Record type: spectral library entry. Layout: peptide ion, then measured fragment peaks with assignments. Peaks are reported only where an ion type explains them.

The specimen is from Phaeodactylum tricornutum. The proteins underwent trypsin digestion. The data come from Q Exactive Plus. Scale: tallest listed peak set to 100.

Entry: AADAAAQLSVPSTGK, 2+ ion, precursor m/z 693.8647
101.071 = 26 = imm. Q
115.086 = 20 = a2
129.102 = 100 = y1-H2O
130.086 = 24 = y1-NH3
143.080 = 20 = b2
147.112 = 35 = y1
186.122 = 14 = y2-H2O
187.107 = 24 = y2-NH3
204.133 = 14 = y2
214.117 = 16 = AAA internal
258.107 = 40 = b3
329.144 = 23 = b4
400.185 = 14 = b5
489.265 = 75 = y5
571.309 = 9 = y6-NH3
675.361 = 12 = y7
788.446 = 10 = y8
How sure: high, 99%

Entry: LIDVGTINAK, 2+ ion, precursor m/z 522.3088
74.060 = 4 = imm. T
84.081 = 6 = imm. K-NH3
86.096 = 100 = imm. L/I
87.055 = 1 = imm. N
129.102 = 8 = y1-H2O
130.086 = 2 = y1-NH3
131.081 = 2 = GT-CO internal
147.112 = 5 = y1
158.091 = 1 = NA-CO internal
159.075 = 8 = GT internal
186.086 = 1 = NA internal
187.106 = 5 = DV-CO internal
187.143 = 1 = TI-CO internal
199.179 = 54 = a2
201.122 = 2 = y2-NH3
215.101 = 2 = DV internal
215.137 = 2 = TI internal
218.149 = 3 = y2
227.174 = 10 = b2
228.133 = 2 = IN internal
229.117 = 2 = ID internal
258.143 = 1 = VGT internal
272.122 = 1 = DVG internal
315.164 = 5 = y3-NH3
332.191 = 12 = y3
342.200 = 10 = b3
373.169 = 5 = DVGT internal
386.202 = 1 = GTIN internal
428.249 = 1 = y4-NH3
445.274 = 4 = y4
546.321 = 3 = y5
603.342 = 12 = y6
702.410 = 6 = y7
799.424 = 2 = y8-H2O
800.413 = 2 = y8-NH3
817.434 = 17 = y8
930.519 = 2 = y9
How sure: high, 99%